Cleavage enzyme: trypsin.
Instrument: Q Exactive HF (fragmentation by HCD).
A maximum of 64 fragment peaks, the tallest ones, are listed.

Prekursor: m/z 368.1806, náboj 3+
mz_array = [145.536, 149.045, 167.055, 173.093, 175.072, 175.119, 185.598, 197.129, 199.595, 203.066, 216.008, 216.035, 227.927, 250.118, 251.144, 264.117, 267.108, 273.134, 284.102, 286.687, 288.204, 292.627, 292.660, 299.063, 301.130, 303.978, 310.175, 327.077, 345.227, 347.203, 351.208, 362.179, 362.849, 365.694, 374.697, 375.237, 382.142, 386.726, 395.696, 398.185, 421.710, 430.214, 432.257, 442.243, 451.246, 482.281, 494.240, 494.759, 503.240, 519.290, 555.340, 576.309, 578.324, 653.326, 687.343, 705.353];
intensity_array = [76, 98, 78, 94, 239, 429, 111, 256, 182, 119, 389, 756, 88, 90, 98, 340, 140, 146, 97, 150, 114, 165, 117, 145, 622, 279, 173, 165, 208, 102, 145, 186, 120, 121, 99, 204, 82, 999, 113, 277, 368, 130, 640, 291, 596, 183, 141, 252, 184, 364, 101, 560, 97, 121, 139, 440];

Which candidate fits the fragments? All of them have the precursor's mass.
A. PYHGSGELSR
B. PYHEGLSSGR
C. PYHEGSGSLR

PYHEGSGSLR, labeled C.

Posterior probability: 0.99
Assigned peaks: y4 432.257; y6 576.309; y7 705.353; y1 175.119; y8²⁺ 421.710; y5 519.290; b4²⁺ 264.117; b3 398.185; y3 375.237; parent-H2O³⁺ 362.179; y9²⁺ 503.240; b3²⁺ 199.595; b5²⁺ 292.627; y9-H2O²⁺ 494.240; y7-H2O 687.343; y2 288.204; y5-H2O²⁺ 251.144